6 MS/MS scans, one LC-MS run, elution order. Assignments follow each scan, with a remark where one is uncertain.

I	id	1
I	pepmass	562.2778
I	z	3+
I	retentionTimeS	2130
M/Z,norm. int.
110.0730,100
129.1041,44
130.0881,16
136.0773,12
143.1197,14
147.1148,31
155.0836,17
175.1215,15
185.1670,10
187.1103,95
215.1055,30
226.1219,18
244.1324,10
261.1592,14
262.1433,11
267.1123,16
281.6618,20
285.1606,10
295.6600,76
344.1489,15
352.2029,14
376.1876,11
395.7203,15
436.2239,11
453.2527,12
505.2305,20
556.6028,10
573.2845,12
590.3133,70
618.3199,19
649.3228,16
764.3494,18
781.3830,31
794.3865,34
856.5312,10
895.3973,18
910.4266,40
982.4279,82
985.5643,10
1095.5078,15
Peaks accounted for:
  147.1148 y1
  262.1433 y2
  649.3228 y6
  764.3494 y7
  895.3973 y8
  982.4279 y9
  1095.5078 y10
  794.3865 y15++
  155.0836 b2
  226.1219 b3
  453.2527 b5
  590.3133 b6
  295.6600 b6++
  352.2029 b7++
  395.7203 b8++
  129.1041 y1-H2O
  130.0881 y1-NH3
  244.1324 y2-H2O
  436.2239 b5-NH3
  573.2845 b6-NH3
  556.6028 prec-NH3+++
  110.0730 H immonium
Best hit: PGAINHISMDTTNADK, probability 0.99
Modifications: none; Mass error: +13.6 ppm; Backbone bonds with an ion: 11 of 15; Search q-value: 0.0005

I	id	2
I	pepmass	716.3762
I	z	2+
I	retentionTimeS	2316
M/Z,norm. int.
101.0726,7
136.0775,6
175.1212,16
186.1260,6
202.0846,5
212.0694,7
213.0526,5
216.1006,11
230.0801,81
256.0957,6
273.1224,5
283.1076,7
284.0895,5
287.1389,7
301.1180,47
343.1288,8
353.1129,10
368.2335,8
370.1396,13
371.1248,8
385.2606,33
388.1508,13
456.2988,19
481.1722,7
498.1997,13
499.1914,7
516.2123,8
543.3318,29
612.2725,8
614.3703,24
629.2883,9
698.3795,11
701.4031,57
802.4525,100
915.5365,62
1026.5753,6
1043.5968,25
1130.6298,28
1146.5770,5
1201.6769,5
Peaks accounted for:
  175.1212 y1
  385.2606 y3
  456.2988 y4
  543.3318 y5
  614.3703 y6
  701.4031 y7
  802.4525 y8
  915.5365 y9
  1043.5968 y10
  1130.6298 y11
  1201.6769 y12
  230.0801 b2
  301.1180 b3
  388.1508 b4
  516.2123 b5
  368.2335 y3-NH3
  1026.5753 y10-NH3
  212.0694 b2-H2O
  213.0526 b2-NH3
  283.1076 b3-H2O
  284.0895 b3-NH3
  370.1396 b4-H2O
  371.1248 b4-NH3
  498.1997 b5-H2O
  612.2725 b6-NH3
  202.0846 a2
  273.1224 a3
  216.1006 internal SQ
  287.1389 internal ASQ
  101.0726 Q immonium
Best hit: DNASQLTSASAPIR with an M+1 precursor, probability 0.99
Modifications: none; Backbone bonds with an ion: 11 of 13; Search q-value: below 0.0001

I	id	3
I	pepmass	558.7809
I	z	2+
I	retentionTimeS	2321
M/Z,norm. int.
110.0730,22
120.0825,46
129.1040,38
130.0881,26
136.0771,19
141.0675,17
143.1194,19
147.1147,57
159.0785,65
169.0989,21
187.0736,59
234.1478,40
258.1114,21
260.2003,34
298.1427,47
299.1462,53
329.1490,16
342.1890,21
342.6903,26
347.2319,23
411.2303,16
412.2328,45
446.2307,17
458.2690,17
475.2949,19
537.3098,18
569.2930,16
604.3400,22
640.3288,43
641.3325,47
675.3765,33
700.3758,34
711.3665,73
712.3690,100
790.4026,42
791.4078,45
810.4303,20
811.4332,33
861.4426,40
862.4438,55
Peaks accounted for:
  147.1147 y1
  260.2003 y2
  537.3098 y4
  700.3758 y5
  187.0736 b2
  129.1040 y1-H2O
  130.0881 y1-NH3
  159.0785 a2
  136.0771 Y immonium
Best hit: DATQYNYLK with an M+1 precursor, probability 0.99
Modifications: none; Backbone bonds with an ion: 5 of 8; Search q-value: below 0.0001

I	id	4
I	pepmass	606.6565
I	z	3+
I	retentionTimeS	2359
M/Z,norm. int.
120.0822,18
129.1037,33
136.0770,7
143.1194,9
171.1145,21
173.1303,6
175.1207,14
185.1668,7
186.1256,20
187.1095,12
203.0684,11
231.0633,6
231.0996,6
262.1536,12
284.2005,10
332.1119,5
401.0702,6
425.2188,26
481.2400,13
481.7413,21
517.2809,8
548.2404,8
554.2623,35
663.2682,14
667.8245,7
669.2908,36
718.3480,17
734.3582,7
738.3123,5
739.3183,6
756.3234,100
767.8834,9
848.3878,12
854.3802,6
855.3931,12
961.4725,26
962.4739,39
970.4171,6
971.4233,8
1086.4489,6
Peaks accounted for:
  175.1207 y1
  667.8245 y12++
  718.3480 y13++
  767.8834 y14++
  171.1145 b2
  284.2005 b3
  143.1194 a2
Best hit: VAIVTGPVEHAIN[+0.9840]GM[+15.9949]HR, probability 0.50

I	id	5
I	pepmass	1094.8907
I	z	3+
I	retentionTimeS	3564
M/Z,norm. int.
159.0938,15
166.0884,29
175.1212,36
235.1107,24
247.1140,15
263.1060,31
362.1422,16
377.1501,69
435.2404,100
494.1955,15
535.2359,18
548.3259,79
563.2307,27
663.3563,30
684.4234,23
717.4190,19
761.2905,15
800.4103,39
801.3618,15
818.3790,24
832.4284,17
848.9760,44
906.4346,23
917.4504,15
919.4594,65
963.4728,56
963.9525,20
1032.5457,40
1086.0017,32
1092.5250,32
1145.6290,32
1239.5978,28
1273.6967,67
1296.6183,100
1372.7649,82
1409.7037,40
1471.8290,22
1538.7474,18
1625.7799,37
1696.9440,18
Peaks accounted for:
  175.1212 y1
  684.4234 y6
  247.1140 b2
  362.1422 b3
Best hit: VM[+15.9949]DSTASSLSMDNNMPLVVFNLNTPGNLKR with an M+1 precursor, probability 0.55

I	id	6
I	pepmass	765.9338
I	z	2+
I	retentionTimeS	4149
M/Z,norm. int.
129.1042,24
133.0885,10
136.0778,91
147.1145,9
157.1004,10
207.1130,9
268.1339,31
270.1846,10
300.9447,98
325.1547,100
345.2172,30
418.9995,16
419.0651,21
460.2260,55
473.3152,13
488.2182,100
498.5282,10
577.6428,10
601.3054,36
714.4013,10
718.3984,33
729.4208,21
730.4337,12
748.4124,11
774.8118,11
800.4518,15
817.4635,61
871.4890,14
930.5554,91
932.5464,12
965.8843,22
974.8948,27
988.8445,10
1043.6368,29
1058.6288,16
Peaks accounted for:
  147.1145 y1
  473.3152 y5
  718.3984 y7
  817.4635 y8
  930.5554 y9
  1043.6368 y10
  268.1339 b3
  325.1547 b4
  488.2182 b5
  601.3054 b6
  714.4013 b7
  129.1042 y1-H2O
  800.4518 y8-NH3
  460.2260 a5
  270.1846 internal GLV
  136.0778 Y immonium
Best hit: IN[-17.0265]GGYILVNMGGLVK, probability 0.70

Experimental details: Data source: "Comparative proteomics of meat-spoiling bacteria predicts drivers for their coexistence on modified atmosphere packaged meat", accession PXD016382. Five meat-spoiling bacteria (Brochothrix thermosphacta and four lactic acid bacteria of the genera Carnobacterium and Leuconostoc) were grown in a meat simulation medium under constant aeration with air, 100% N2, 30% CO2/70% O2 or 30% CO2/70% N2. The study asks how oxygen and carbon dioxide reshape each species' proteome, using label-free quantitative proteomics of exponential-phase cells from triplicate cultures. Experimental condition: material: bacterial cells; medium: meat simulation medium; time: exponential growth phase. enzyme=trypsin. The instrument was Q Exactive HF-X, and the fragmentation method was HCD.